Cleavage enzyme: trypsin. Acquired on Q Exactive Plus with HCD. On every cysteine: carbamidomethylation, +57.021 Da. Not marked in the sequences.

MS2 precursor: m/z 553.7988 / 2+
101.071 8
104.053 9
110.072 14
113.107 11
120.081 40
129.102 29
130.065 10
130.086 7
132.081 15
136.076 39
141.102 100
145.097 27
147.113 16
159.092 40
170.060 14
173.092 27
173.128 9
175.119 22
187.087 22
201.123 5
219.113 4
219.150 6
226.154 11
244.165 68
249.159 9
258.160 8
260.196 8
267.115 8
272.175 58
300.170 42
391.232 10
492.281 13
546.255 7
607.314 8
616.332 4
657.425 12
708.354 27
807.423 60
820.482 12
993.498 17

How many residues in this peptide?
Residues: 9.

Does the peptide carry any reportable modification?
No modifications to list.

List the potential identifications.
IWVTDTFPK (0.99)

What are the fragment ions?
y2 244.165, y7 807.423, a2 272.175, b2 300.170, W immonium 159.092, F immonium 120.081, y1-H2O 129.102, y6 708.354, y8 993.498, y1 147.113, y4 492.281, y2-H2O 226.154, y3 391.232, internal-VT-CO 173.128, y1-NH3 130.086, internal-VT 201.123

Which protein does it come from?
Immunoglobulin superfamily member 1 (IGSF1, Q8N6C5), residues 314 to 322.